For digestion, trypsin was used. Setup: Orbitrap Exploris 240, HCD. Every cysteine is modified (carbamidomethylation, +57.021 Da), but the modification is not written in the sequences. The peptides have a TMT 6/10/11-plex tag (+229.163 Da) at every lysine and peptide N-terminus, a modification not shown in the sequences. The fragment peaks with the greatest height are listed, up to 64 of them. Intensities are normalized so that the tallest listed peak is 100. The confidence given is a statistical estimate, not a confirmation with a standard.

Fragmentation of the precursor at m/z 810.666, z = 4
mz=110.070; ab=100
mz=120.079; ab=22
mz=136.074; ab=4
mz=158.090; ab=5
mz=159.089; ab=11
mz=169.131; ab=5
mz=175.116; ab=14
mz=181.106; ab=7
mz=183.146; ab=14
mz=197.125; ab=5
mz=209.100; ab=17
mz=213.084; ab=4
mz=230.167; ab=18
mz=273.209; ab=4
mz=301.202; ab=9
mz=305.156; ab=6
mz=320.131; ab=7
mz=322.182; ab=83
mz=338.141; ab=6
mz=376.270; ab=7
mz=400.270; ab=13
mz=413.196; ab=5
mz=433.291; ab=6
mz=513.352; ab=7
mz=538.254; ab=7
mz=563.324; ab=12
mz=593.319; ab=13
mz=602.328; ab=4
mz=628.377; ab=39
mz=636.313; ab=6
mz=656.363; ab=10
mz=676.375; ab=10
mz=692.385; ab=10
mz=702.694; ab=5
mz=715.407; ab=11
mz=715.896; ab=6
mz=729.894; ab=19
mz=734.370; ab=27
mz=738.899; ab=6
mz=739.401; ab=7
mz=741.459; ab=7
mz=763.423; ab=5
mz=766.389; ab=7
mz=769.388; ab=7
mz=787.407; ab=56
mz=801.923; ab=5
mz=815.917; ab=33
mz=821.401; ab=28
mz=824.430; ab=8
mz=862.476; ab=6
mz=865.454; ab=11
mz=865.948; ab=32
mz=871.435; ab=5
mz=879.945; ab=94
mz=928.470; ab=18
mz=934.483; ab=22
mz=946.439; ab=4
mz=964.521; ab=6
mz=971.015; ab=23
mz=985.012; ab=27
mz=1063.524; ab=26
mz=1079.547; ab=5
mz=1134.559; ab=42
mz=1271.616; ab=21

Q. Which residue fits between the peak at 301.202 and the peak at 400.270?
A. The match is valine (V): gap 99.068, residue mass 99.068.

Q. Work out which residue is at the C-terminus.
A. It is arginine (R).

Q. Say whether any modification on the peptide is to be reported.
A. The answer is yes: deamidation on N11.

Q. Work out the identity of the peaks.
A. 175.116 [y1 +R]; 322.182 [y2 +F]; 538.254 [y4 +TD]; 734.370 [y6 +PV]; 821.401 [y7 +S]; 934.483 [y8 +L]; 1063.524 [y9 +E]; 1134.559 [y10 +A]; 1271.616 [y11 +H]; 636.313 [y11++]; 301.202 [b1 +A]; 400.270 [b2 +V]; 513.352 [b3 +I]; 628.377 [b4 +D]; 741.459 [b5 +L]; 563.324 [b8++ +NNR]; 656.363 [b9++ +W]; 729.894 [b10++ +F]; 787.407 [b11++ +N[+0.9840]]; 815.917 [b12++ +G]; 879.945 [b13++ +Q]; 928.470 [b14++ +P]; 985.012 [b15++ +I]; 702.694 [b16+++ +H]; 769.388 [b18+++ +AE]; 158.090 [y1-NH3]; 305.156 [y2-NH3]; 273.209 [a1]; 169.131 [int PV-CO]; 181.106 [int HA-CO]; 197.125 [int PV]; 209.100 [int HA]; 320.131 [int HAE-H2O]; 338.141 [int HAE]; 413.196 [int PVTD]; 110.070 [imm H]; 120.079 [imm F]; 159.089 [imm W]; 230.167 [intact tag]

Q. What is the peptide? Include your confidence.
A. AVIDLNNRWFN[+0.9840]GQPIHAELSPVTDFR [99%]